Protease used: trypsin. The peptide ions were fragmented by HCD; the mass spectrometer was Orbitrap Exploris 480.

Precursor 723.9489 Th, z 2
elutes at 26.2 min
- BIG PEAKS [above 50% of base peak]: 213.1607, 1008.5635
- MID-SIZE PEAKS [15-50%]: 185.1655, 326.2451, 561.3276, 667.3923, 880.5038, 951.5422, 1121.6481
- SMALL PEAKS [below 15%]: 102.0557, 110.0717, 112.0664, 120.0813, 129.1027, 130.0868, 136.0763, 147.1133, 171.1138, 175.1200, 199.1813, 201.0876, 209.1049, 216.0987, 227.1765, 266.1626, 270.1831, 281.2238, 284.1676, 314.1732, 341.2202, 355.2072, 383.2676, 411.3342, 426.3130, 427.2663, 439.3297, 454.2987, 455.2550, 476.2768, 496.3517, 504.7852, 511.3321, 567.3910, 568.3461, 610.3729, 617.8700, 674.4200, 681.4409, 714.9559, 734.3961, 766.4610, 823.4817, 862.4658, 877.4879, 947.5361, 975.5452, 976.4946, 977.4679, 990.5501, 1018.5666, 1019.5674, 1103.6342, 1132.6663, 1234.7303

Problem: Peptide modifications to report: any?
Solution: No, none.

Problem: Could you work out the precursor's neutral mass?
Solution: 1445.883 Da, calculated as (m/z − 1.00728) × 2.

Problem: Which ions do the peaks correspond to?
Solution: y(12) 1008.5635, b(2) 213.1607, y(13) 1121.6481, y(10) 880.5038, b(3) 326.2451, y(7) 667.3923, y(11) 951.5422, y(13)++ 561.3276, a(2) 185.1655, y(9) 823.4817, y(14)++ 617.8700, y(1)-H2O 129.1027, LI-CO internal 199.1813, y(14) 1234.7303, y(12)++ 504.7852, y(3) 355.2072, LI internal 227.1765, y(8) 766.4610, H immonium 110.0717, b(4) 439.3297, y(1) 147.1133, y(6) 610.3729, a(4) 411.3342, b(5) 496.3517, VVA internal 270.1831, y(11)++ 476.2768, b(6) 567.3910, IG internal 171.1138, AH internal 209.1049, y(2)-H2O 266.1626, y(1)-NH3 130.0868

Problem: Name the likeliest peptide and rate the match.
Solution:
* VLIIGAGGVGGVVAHK: 99%